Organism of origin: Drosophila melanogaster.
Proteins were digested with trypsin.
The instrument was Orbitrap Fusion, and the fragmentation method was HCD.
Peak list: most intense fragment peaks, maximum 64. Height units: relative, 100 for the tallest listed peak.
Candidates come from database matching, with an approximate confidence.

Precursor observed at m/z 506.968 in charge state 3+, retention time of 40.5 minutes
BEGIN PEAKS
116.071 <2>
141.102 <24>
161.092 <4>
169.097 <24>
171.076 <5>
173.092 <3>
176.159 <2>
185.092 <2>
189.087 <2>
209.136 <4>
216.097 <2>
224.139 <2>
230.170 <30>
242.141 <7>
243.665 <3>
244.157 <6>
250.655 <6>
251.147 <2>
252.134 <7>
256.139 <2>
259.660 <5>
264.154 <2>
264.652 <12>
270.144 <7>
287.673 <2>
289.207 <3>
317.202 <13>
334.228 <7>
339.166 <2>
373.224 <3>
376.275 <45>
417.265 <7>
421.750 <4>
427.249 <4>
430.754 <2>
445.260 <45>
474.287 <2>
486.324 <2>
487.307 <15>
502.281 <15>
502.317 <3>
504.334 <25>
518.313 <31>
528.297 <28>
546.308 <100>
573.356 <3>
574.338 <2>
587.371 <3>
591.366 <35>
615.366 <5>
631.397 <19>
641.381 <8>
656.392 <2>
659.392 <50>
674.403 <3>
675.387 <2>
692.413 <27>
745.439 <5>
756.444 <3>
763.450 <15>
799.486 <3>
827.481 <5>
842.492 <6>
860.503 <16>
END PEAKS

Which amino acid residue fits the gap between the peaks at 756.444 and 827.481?
Spacing 71.037 -> alanine (A), residue mass 71.037.

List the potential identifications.
(+229.16)-SQTLPATSQK(+229.16) [near certain]

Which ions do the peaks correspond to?
int PA-CO	141.102
int TS-CO	161.092
int PA	169.097
int TS-H2O	171.076
int AT	173.092
int TS	189.087
int SQ	216.097
tag ion	230.170
y2-NH3++	244.157
int PAT-H2O	252.134
int PAT	270.144
y3-NH3++	287.673
a1	289.207
b1	317.202
y5-H2O++	373.224
y1	376.275
a2	417.265
y6-H2O++	421.750
b2-H2O	427.249
y6++	430.754
b2	445.260
y2-H2O	486.324
y2	504.334
a3	518.313
b3-H2O	528.297
b3	546.308
y3-H2O	573.356
y3-NH3	574.338
y3	591.366
a4	631.397
b4-H2O	641.381
b4	659.392
y4-H2O	674.403
y4-NH3	675.387
y4	692.413
y5-H2O	745.439
b5	756.444
y5	763.450
a6	799.486
b6	827.481
y6-H2O	842.492
y6	860.503

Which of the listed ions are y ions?
y1, y2, y3, y4, y5 and y6.

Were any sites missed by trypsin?
The peptide contains none.

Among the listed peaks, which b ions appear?
b1, b2, b3, b4, b5 and b6.

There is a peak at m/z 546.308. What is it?
The ion at m/z 546.308 is b3, corresponding to the first 3 residues (SQT), charge 1+.